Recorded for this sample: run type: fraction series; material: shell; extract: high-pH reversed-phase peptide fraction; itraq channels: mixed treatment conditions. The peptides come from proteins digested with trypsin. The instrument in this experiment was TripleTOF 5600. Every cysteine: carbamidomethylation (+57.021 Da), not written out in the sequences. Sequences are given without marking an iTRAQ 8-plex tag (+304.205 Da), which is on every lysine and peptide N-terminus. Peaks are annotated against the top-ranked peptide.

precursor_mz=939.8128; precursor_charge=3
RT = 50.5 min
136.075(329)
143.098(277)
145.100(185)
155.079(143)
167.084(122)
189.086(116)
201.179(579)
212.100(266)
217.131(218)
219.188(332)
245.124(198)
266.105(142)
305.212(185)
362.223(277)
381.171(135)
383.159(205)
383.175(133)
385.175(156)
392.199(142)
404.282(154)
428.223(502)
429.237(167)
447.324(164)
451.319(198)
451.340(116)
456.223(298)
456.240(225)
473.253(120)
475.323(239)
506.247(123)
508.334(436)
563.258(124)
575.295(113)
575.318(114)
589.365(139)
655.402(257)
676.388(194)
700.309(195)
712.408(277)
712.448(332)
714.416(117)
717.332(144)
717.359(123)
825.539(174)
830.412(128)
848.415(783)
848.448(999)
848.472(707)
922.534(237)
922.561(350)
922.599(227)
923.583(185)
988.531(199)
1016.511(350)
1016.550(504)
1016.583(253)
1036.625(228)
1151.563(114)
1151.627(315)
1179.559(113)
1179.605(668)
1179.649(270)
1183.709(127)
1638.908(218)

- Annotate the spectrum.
  451.319: y1 +K; 508.334: y2 +G; 655.402: y3 +F; 712.448: y4 +G; 922.561: y6 +PL; 1036.625: y7 +N; 1183.709: y8 +F; 714.416: y10++ +PF; 1638.908: y13 +PGG; 475.323: b2 +GL; 589.365: b4 +GG; 676.388: b5 +S; 848.448: b7 +GD; 1016.550: b9 +PA; 1179.605: b10 +Y; 447.324: a2; 392.199: int PFF; 506.247: int PFFN; 136.075: imm Y; 305.212: tag ion

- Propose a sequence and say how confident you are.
  GLGGSGDPAYPGGPFFNPLGFGK (0.99)

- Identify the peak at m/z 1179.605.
  Ion b10 is the peak at m/z 1179.605: the first 10 residues (GLGGSGDPAY), charge 1+.

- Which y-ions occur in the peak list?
  y1, y2, y3, y4, y6, y7, y8, y10 and y13.

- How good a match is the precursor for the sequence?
  Against the calculated m/z of 939.8322, the error is -20.6 ppm.